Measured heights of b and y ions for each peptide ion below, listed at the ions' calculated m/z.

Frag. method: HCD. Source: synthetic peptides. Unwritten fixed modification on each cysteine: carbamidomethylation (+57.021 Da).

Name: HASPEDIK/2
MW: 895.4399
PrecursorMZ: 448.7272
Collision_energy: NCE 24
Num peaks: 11
147.113 36 y1+
209.103 55 b2+
260.197 100 y2+
296.135 18 b3+
375.224 4 y3+
522.231 5 b5+
601.319 9 y5+
637.258 92 b6+
688.351 44 y6+
750.342 13 b7+
759.388 36 y7+

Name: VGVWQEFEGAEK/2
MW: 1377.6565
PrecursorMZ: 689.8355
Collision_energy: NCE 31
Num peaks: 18
147.113 26 y1+
157.097 31 b2+
256.166 35 b3+
276.155 12 y2+
347.193 8 y3+
404.214 51 y4+
442.245 28 b4+
469.217 3 y8++
533.257 29 y5+
562.256 38 y9++
570.303 10 b5+
680.325 54 y6+
699.346 6 b6+
809.368 100 y7+
937.426 89 y8+
1123.505 86 y9+
1222.574 6 y10+
1279.595 24 y11+

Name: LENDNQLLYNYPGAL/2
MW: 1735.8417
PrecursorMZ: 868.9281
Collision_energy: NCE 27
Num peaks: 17
132.102 2 y1+
203.139 4 y2+
243.134 3 b2+
260.160 2 y3+
357.213 100 y4+
520.277 17 y5+
586.247 2 b5+
634.320 2 y6+
714.305 7 b6+
797.383 7 y7+
827.389 9 b7+
910.467 3 y8+
940.473 8 b8+
1023.551 1 y9+
1103.537 4 b9+
1217.580 5 b10+
1380.643 12 b11+

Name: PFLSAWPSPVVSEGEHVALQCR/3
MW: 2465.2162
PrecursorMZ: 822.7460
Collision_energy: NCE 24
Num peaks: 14
175.119 28 y1+
245.128 13 b2+
358.213 8 b3+
516.282 8 b5+
702.361 20 b6+
790.896 15 y14++
834.412 3 y15++
882.939 100 y16++
883.457 52 y7+
975.978 39 y17++
1011.497 12 y18++
1055.013 20 y19++
1111.555 16 y20++
1285.595 3 y11+

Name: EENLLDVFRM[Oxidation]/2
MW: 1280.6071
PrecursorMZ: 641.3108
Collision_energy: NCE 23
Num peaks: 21
166.053 8 y1+
259.092 10 b2+
322.154 15 y2+
373.135 17 b3+
398.705 1 y6++
455.247 1 y7++
469.223 45 y3+
486.219 23 b4+
512.268 6 y8++
558.788 1 b9++
568.291 25 y4+
576.790 1 y9++
599.304 15 b5+
683.318 100 y5+
714.330 6 b6+
796.402 80 y6+
813.399 6 b7+
909.486 12 y7+
960.467 3 b8+
1023.529 15 y8+
1116.568 6 b9+

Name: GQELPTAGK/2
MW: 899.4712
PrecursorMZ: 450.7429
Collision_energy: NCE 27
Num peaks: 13
147.113 21 y1+
186.087 63 b2+
204.134 7 y2+
237.140 6 y5++
275.171 9 y3+
315.130 29 b3+
358.203 6 y7++
376.219 5 y4+
422.232 11 y8++
428.214 6 b4+
473.272 99 y5+
586.356 43 y6+
715.398 100 y7+

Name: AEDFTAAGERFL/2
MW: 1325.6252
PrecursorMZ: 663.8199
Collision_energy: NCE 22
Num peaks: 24
132.102 2 y1+
201.087 31 b2+
279.170 17 y2+
316.114 43 b3+
432.732 2 y8++
435.271 15 y3+
463.182 20 b4+
524.738 19 b10++
563.780 5 y10++
564.230 26 b5+
564.314 11 y4+
598.273 17 b11++
621.336 100 y5+
628.301 3 y11++
635.267 29 b6+
692.373 98 y6+
706.304 29 b7+
763.410 78 y7+
864.457 68 y8+
892.368 5 b9+
1011.526 16 y9+
1048.469 18 b10+
1126.553 31 y10+
1195.538 3 b11+

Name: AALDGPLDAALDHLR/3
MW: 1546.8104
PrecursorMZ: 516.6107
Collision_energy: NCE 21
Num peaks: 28
143.081 23 b2+
175.119 1 y1+
213.135 1 y3++
256.166 10 b3+
288.203 1 y2+
327.190 1 y5++
362.709 1 y6++
371.193 7 b4+
398.227 1 y7++
425.262 2 y3+
428.214 1 b5+
455.741 1 y8++
512.283 1 y9++
525.267 1 b6+
540.289 2 y4+
560.809 16 y10++
589.320 58 y11++
646.833 100 y12++
653.373 2 y5+
703.375 81 y13++
724.410 2 y6+
738.894 6 y14++
753.378 1 b8+
795.447 3 y7+
824.415 1 b9+
895.452 1 b10+
910.474 2 y8+
1023.558 1 y9+

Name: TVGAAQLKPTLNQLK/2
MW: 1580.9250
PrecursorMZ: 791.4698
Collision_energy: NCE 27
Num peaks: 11
147.113 20 y1+
201.123 26 b2+
528.278 19 b6+
641.362 21 b7+
691.412 82 y13++
718.417 21 b14++
740.946 23 y14++
813.483 100 y7+
941.578 30 y8+
1054.662 35 y9+
1253.758 22 y11+

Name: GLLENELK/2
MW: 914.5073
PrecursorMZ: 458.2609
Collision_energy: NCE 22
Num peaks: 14
147.113 5 y1+
171.113 34 b2+
260.197 4 y2+
284.197 10 b3+
373.208 50 y6++
389.239 1 y3+
413.239 2 b4+
429.750 4 y7++
503.282 15 y4+
527.282 1 b5+
632.325 49 y5+
656.325 1 b6+
745.409 100 y6+
769.409 1 b7+

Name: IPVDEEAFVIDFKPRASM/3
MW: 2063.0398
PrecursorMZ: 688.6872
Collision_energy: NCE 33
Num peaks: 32
150.058 2 y1+
211.144 21 b2+
237.090 3 y2+
310.213 4 b3+
345.192 4 y6++
418.726 19 y7++
425.239 3 b4+
464.229 3 y4+
476.239 10 y8++
532.781 16 y9++
561.281 100 y5+
582.316 10 y10++
655.850 12 y11++
683.325 4 b6+
689.376 30 y6+
691.368 8 y12++
754.362 14 b7+
755.890 13 y13++
820.411 16 y14++
836.445 44 y7+
877.925 73 y15++
901.430 12 b8+
927.459 37 y16++
951.472 64 y8+
975.985 19 y17++
1000.499 6 b9+
1064.556 56 y9+
1113.583 1 b10+
1163.624 23 y10+
1228.610 2 b11+
1310.693 14 y11+
1381.730 7 y12+

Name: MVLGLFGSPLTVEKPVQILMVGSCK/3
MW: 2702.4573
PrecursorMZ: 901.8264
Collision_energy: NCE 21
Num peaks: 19
231.116 8 b2+
344.200 3 b3+
401.222 3 b4+
451.197 1 y4+
514.306 5 b5+
661.374 3 b6+
718.396 1 b7+
805.428 1 b8+
844.957 1 y15++
901.499 12 y16++
902.480 100 b9+
950.026 5 y17++
993.542 4 y18++
1022.052 14 y19++
1095.587 16 y20++
1152.129 1 y21++
1180.639 8 y22++
1231.654 1 y11+
1237.182 6 y23++

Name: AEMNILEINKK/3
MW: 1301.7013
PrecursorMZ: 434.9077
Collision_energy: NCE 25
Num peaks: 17
147.113 13 y1+
201.087 27 b2+
251.671 1 y4++
275.208 2 y2+
372.734 2 y6++
389.251 4 y3+
429.276 4 y7++
446.170 5 b4+
486.298 16 y8++
502.335 8 y4+
551.818 100 y9++
559.254 7 b5+
616.339 26 y10++
631.377 23 y5+
744.461 26 y6+
857.545 9 y7+
971.588 7 y8+